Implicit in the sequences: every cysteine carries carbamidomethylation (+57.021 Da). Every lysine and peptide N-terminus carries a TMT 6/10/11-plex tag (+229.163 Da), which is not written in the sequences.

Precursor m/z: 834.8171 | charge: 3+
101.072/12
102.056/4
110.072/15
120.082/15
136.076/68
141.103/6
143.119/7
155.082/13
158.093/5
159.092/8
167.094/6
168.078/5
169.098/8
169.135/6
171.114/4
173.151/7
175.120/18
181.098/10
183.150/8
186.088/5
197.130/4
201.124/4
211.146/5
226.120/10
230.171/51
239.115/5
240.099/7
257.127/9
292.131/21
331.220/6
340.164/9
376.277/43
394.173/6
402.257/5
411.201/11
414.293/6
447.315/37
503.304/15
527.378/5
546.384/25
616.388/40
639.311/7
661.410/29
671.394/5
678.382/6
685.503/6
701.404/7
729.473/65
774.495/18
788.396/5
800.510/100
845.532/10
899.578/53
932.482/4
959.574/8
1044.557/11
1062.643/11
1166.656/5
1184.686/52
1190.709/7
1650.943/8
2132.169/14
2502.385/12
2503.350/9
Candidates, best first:
#1 TATLLAVYQQPGANALDVAK (prob. 99%)
Modifications: only the fixed ones
Elemental formula: C107[13C]8H190N26[15N]2O33
Monoisotopic mass: 2501.4259 Da
Mass error: +1.4 ppm
Neutral mass: 2501.429 Da
Stretches of unproven order: P11-A13
Fragment annotation:
376.277  y1
447.315  y2
546.384  y3
661.410  y4
774.495  y5
845.532  y6
959.574  y7
1184.686  y10
331.220  b1
402.257  b2
503.304  b3
616.388  b4
729.473  b5
800.510  b6
899.578  b7
1062.643  b8
1190.709  b9
143.119  internal AV-CO
155.082  internal PG
158.093  internal AN-CO
171.114  internal AV
186.088  internal AN
226.120  internal QP
257.127  internal QQ
292.131  internal YQ
340.164  internal PGAN
411.201  internal QQPG
101.072  imm. Q
136.076  imm. Y
230.171  intact tag

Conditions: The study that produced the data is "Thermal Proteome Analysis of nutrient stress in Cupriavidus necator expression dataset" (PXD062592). Sample from Cupriavidus necator H16. The enzyme used for digestion was trypsin. The instrument used was Q Exactive. Processing: isotope clusters collapsed and converted to charge 1; other peaks left as measured.